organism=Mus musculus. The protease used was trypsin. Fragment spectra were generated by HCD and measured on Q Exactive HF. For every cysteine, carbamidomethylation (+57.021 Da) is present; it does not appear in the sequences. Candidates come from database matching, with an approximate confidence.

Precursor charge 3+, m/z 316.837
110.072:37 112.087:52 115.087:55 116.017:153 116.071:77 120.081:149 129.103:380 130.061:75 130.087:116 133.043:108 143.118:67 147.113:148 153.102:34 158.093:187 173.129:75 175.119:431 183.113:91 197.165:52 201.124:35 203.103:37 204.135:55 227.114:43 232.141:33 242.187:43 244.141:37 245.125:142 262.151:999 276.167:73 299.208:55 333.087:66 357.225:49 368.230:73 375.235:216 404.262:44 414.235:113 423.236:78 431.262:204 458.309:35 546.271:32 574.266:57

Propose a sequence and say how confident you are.
KLGDCISR 99%

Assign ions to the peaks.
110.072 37 n/a
112.087 52 immonium R-NH3
115.087 55 n/a
116.017 153 n/a
116.071 77 n/a
120.081 149 n/a
129.103 380 n/a
130.061 75 n/a
130.087 116 n/a
133.043 108 immonium C(cam)
143.118 67 n/a
147.113 148 n/a
153.102 34 n/a
158.093 187 y1-NH3
173.129 75 internal IS-CO
175.119 431 y1
183.113 91 internal IS-H2O
197.165 52 n/a
201.124 35 internal IS
203.103 37 n/a
204.135 55 n/a
227.114 43 n/a
232.141 33 n/a
242.187 43 b2
244.141 37 y2-H2O
245.125 142 y2-NH3
262.151 999 y2
276.167 73 n/a
299.208 55 b3
333.087 66 internal GDC
357.225 49 y3-H2O
368.230 73 n/a
375.235 216 y3
404.262 44 n/a
414.235 113 b4
423.236 78 n/a
431.262 204 n/a
458.309 35 n/a
546.271 32 a5
574.266 57 b5

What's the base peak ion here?
The identity of the m/z 262.151 peak is y2: the last 2 residues (SR), charge 1+.

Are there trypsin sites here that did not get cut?
1 missed: after K1.